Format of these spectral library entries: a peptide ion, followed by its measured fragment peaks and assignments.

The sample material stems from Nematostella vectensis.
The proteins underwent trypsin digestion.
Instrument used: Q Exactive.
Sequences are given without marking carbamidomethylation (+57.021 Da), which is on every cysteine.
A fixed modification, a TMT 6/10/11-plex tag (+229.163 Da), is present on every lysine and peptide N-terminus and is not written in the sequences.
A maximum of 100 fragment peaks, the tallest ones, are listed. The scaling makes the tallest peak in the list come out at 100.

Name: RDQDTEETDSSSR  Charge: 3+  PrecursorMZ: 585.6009
102.055=19(imm. E) 112.087=13(imm. R-17) 113.071=3 115.086=4 116.070=4 157.060=3(int SS-18) 158.092=14(y1-17) 171.076=2 175.071=4(int SS) 175.118=28(y1)
185.091=3 193.639=4(b1^2+) 199.071=3(int DT-18) 203.102=4(int TE-28) 213.086=3(int TE-18) 215.160=17 217.081=4(int DT) 230.169=4(whole tag) 231.096=5(int TE) 241.081=3
244.092=2(int DQ) 245.124=10(y2-17) 247.196=3 250.651=2 260.157=2 285.657=2 301.184=4 306.668=3(b3-17^2+) 315.180=7(b3^2+) 323.659=2
344.248=2 349.181=7(y3) 372.193=5 381.700=2 409.220=4 418.203=5(y4-18) 423.217=6(b5^2+) 436.214=66(y4) 451.729=3 473.741=12
484.270=8(b2-17) 487.238=2 487.272=2 501.297=45(b2) 523.292=5 534.212=2(y5-17) 573.595=3 575.598=3 580.770=4 587.253=3
588.786=4 593.778=3(b8-18^2+) 612.328=7(b3-17) 624.304=3 646.380=5 652.287=25(y6) 659.797=3 663.303=3 672.396=27 689.813=2
726.370=2(b4-18) 727.354=15(b4-17) 733.331=4 744.381=100(b4) 747.326=2(b11^2+) 763.318=6(y7-18) 798.837=5 801.403=4 810.391=5 827.417=3(b5-18)
828.401=6(b5-17) 892.361=4(y8-18) 910.370=11(y8) 956.461=3(b6-18) 957.444=4(b6-17) 967.389=2 974.471=26(b6) 993.409=3(y9-18) 1011.419=27(y9) 1041.544=3
1075.519=9 1086.483=3(b7-17) 1101.473=17 1126.442=2(y10) 1162.458=4 1204.560=8(b8) 1254.505=4(y11) 1257.696=2 1275.561=2 1301.575=8(b9-18)
1319.587=52(b9) 1388.608=7(b10-18) 1406.618=9(b10) 1457.625=3 1475.637=7(b11-18) 1561.650=25 1579.649=6 1597.666=18 1710.769=9 1736.783=25
Confidence: 0.90

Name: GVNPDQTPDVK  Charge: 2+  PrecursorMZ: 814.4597
100.102=2 138.055=7 140.047=22 144.065=2 150.055=3 158.135=5 164.047=4 168.065=7 175.118=4 175.156=2
176.159=15 182.057=3 186.076=4 188.159=11 204.086=6 212.103=3(int NP) 229.166=3 230.113=2(int QT) 230.170=100(whole tag) 248.180=3
259.196=5(a1) 266.078=5 284.089=3 287.191=30(b1) 289.094=2 307.104=6 313.243=2 315.258=6 318.214=2 325.115=6
337.183=2 341.144=5(int PDQ) 343.253=12 355.193=9 358.264=35(a2) 369.209=4 376.275=53(y1) 386.259=43(b2) 403.286=3 424.181=2
442.192=4(int PDQT) 455.281=2 456.313=3 472.307=18(a3) 475.343=99(y2) 500.302=86(b3) 501.281=3 506.316=4 530.294=4 556.234=2
561.354=9 573.341=2(y3-17) 590.370=5(y3) 597.354=6(b4) 614.379=2 640.397=3 654.271=3(int PDQTPD) 669.411=2(y4-18) 687.422=88(y4) 690.397=4
708.375=2 712.381=63(b5) 729.407=3 744.442=3 783.931=2 788.469=19(y5) 812.444=6(a6) 819.439=3 840.439=27(b6) 852.466=3
897.455=6 898.517=5(y6-18) 899.503=11(y6-17) 913.491=9(a7) 916.528=25(y6) 920.485=3 923.476=4(b7-18) 941.486=31(b7) 971.480=3 1007.517=11
1031.555=5(y7) 1067.506=6 1109.536=2 1110.595=4(y8-18) 1122.543=5 1128.607=38(y8) 1153.566=41(b9) 1224.640=2(y9-18) 1241.679=17 1242.649=11(y9)
1252.635=8(b10) 1270.630=3 1285.607=7 1398.733=8 1426.742=3 1452.749=8 1469.771=16 1470.766=49 1583.876=11 1609.889=15
Confidence: 0.99

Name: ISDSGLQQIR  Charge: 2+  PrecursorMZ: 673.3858
100.103=1 101.071=20(imm. Q) 110.071=2 112.087=5(imm. R-17) 113.071=2 115.086=3 116.070=4 140.046=1 143.117=1(int GL-28) 146.092=4
156.113=4 158.092=14(y1-17) 158.135=2 171.112=1(int GL) 175.118=55(y1) 176.159=14 188.159=9 196.143=1 214.154=3(int LQ-28) 229.165=2
230.169=87(whole tag) 239.113=3 242.149=4(int LQ) 257.123=7(int QQ) 271.175=9(y2-17) 288.202=5(y2) 299.170=2(int GLQ) 315.258=27(a1) 325.185=2 331.216=2
336.180=3 343.252=26(b1) 353.180=3 370.207=2(int LQQ) 376.274=4 381.222=5 386.201=2(int SGLQ) 393.232=1 399.233=4(y3-17) 401.728=6
402.290=1(a2) 416.259=4(y3) 430.284=7(b2) 432.207=1 432.264=2 447.311=1 460.202=2 460.259=4 473.326=4 475.342=1
509.281=2 514.261=2 527.295=4(b3-18) 529.785=3 530.348=1 544.317=4(y4) 545.311=44(b3) 588.261=1 614.332=2(b4-18) 632.342=6(b4)
652.372=2 657.398=2(y5) 658.378=4 659.465=1 661.367=2(a5) 671.352=2(b5-18) 689.364=41(b5) 714.422=6(y6) 716.317=1 774.452=13
783.443=2(y7-18) 801.454=76(y7) 819.473=3 829.402=1 870.473=1 885.558=2 898.470=1(y8-18) 899.453=1(y8-17) 901.432=1 902.511=5(a7)
912.498=1(b7-18) 916.480=10(y8) 930.505=27(b7) 947.531=5 985.502=2(y9-18) 1003.512=45(y9) 1030.569=4(a8) 1040.555=1(b8-18) 1041.536=2(b8-17) 1058.564=18(b8)
1116.594=16 1128.593=1 1143.653=1 1152.598=1 1158.614=1 1169.622=1 1170.607=17 1187.632=39 1188.629=100 1327.744=11
Confidence: 0.99

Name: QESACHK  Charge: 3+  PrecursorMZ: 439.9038
102.055=5(imm. E) 110.071=100(imm. H) 112.087=1 115.086=1 116.016=7 116.070=1 120.080=2 133.043=50(imm. C(cam)) 156.076=9 156.114=1
158.092=1 163.097=1 171.076=3 175.118=5 176.159=5 179.092=2 188.159=3 201.099=3 207.087=2 219.146=3
229.165=2 230.141=1 230.169=55(whole tag) 234.167=3 244.139=2 247.133=2 247.195=2 253.074=3 261.131=2 264.651=3
270.100=2(int CH-28) 281.069=2 298.095=4(int CH) 313.243=2 314.167=2 316.105=1 319.667=1 330.233=4(a1) 330.269=2 355.207=2
356.205=4 358.227=18(b1) 375.271=3 376.274=81(y1) 386.259=2 418.898=1 459.275=5(a2) 487.269=26(b2) 495.322=5(y2-18) 495.352=5
510.286=1 512.330=1 513.333=92(y2) 516.237=1 529.245=2 536.258=1 538.281=2 544.290=1 546.306=9(a3) 556.291=21(b3-18)
573.299=2 574.301=46(b3) 580.286=2 582.354=5 599.332=2 615.328=2 617.343=14(a4) 627.326=6(b4-18) 644.347=2 645.338=38(b4)
655.353=3(y3-18) 656.336=2(y3-17) 662.365=3 673.362=23(y3) 714.359=8 744.399=4(y4) 777.373=17(a5) 805.368=16(b5) 814.460=2 814.514=9
831.431=5(y5) 861.483=1 878.522=3 914.433=2 942.441=1 960.429=5 960.466=1(y6) 1003.437=1 1142.548=3 1160.564=8
1208.678=2 1299.681=2
Confidence: 0.99

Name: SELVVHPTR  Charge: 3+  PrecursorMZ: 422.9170
110.071=100(imm. H) 112.087=3(imm. R-17) 115.086=1 116.070=2 136.075=1 138.066=1 156.120=2 158.092=3(y1-17) 166.060=5 171.112=3(int PT-28)
175.118=30(y1) 176.159=2 181.096=1(int PT-18) 188.159=1 199.107=3(int PT) 209.139=2(int VH-28) 216.133=2 220.107=2 228.153=1 230.169=8(whole tag)
235.118=7(int HP) 237.133=5(int VH) 248.180=2 259.139=4(y2-17) 276.165=5(y2) 305.175=1(y5^2+) 311.181=6 313.185=2 317.201=3(b1) 329.191=2
338.181=1 355.207=4(y3-18) 356.191=9(y3-17) 373.217=73(y3) 374.256=1 418.248=4(a2) 445.237=1 446.242=38(b2) 475.237=1 492.265=3(y4-18)
493.246=1(y4-17) 503.301=2 510.276=33(y4) 531.331=8(a3) 558.320=3 559.326=58(b3) 609.343=13(y5) 616.383=1 630.398=6(a4) 657.395=2
658.393=52(b4) 687.419=3 688.419=8 708.411=3(y6) 729.467=3(a5) 757.461=14(b5)
Confidence: 0.99

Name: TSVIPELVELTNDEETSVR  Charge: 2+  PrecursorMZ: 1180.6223
110.071=1 112.087=1(imm. R-17) 116.070=2 140.046=1 158.092=2(y1-17) 158.135=1 175.118=19(y1) 176.159=9 187.107=2(int SV) 188.159=3
199.107=1(int PE-28) 227.101=6(int PE) 230.169=25(whole tag) 257.159=2(y2-17) 274.186=2(y2) 287.190=4 303.221=8(a1) 331.216=19(b1) 340.185=6(int IPE) 344.191=1(y3-17)
361.218=3(y3) 374.222=2 390.253=6(a2) 400.237=5(b2-18) 411.258=1 418.248=42(b2) 439.254=2(int VIPE) 462.265=10(y4) 471.311=2 473.290=1
487.306=4 489.321=28(a3) 499.305=12(b3-18) 516.336=5 517.316=100(b3) 568.295=2(int PELVE) 586.372=1 586.411=1 591.307=6(y5) 602.404=14(a4)
612.389=2(b4-18) 629.399=2 630.399=72(b4) 681.378=2(int PELVEL) 702.338=2(y6-18) 720.348=24(y6) 828.501=1(a6) 835.376=2(y7) 856.494=7(b6) 932.391=2(y8-17)
949.418=2(y8) 969.577=6(b7) 1050.465=5(y9) 1068.646=5(b8) 1148.235=1 1163.545=6(y10) 1166.505=1 1197.688=4(b9) 1274.575=1(y11-18) 1292.589=6(y11)
1310.774=2(b10) 1391.654=4(y12) 1504.738=4(y13) 1633.778=1(y14) 1634.789=3 1686.810=2 1712.821=2(y15-18) 1713.824=5(y15-17) 1730.834=29(y15) 1731.839=71
1843.927=3(y16) 1844.921=10 1943.990=3 2031.024=6 2132.073=2 2186.093=1 2203.102=3 2204.104=9 2317.204=4 2343.221=8
Confidence: 0.99